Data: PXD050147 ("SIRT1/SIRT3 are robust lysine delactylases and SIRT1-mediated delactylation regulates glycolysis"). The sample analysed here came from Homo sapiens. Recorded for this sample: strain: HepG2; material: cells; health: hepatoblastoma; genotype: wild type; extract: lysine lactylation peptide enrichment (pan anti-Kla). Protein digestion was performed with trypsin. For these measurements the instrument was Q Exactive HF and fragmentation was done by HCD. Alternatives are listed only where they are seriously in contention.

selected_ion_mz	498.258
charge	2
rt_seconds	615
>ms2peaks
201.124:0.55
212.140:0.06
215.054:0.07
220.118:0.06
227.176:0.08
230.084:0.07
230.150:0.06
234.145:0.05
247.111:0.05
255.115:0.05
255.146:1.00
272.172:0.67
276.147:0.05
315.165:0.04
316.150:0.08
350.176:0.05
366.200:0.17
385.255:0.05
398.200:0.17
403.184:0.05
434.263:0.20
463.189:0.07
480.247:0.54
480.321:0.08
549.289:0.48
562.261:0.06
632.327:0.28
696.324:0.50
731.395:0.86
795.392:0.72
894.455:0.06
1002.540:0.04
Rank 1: TVVM[+15.9949]DK[+72.0211]SK, probability 75% / another sequence or form, probability 25%
Fragment assignments: y6-CH4SO 731.40, y6 795.39, b2 201.12, y5 696.32, y4 549.29, y5-CH4SO 632.33, y3 434.26, y6++ 398.20, y6-CH4SO++ 366.20, internal M[+15.9949]DK[+72.0211] 463.19, y7 894.46, y2 234.15, internal DK[+72.0211]S 403.18